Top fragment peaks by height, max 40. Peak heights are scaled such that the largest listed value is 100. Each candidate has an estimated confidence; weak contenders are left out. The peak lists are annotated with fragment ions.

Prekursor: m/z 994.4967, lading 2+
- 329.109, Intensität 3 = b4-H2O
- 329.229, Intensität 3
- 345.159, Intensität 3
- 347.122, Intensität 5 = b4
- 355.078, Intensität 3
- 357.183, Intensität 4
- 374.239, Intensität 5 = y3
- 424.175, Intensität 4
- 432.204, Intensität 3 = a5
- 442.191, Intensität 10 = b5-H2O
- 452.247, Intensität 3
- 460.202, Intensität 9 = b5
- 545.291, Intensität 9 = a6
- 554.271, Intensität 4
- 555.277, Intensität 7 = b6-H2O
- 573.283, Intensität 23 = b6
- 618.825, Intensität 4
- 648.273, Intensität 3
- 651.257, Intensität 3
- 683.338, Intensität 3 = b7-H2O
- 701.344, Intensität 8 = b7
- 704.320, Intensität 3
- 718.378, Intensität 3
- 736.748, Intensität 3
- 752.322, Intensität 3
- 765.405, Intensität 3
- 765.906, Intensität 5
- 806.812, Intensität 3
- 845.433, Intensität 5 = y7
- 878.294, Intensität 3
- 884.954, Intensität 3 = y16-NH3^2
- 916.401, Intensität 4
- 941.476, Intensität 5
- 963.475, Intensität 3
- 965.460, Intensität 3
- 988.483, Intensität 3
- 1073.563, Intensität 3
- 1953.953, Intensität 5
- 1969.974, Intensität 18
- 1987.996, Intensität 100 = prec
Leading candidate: DSGSLLQTNNIDNELLNK
Match confidence: 90%
Close rivals: none found
Molecular formula: C82H138N24O33
Monoisotopic mass: 1986.9858 Da
Share of listed intensity explained: 65%
Cleavages seen: 6 of 17
Source protein: AP-2 complex subunit alpha (APL3, P38065)
Residues: 317-334
Organism: Saccharomyces cerevisiae

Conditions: Sample: Saccharomyces cerevisiae. Digestion enzyme: trypsin. The data come from timsTOF Pro.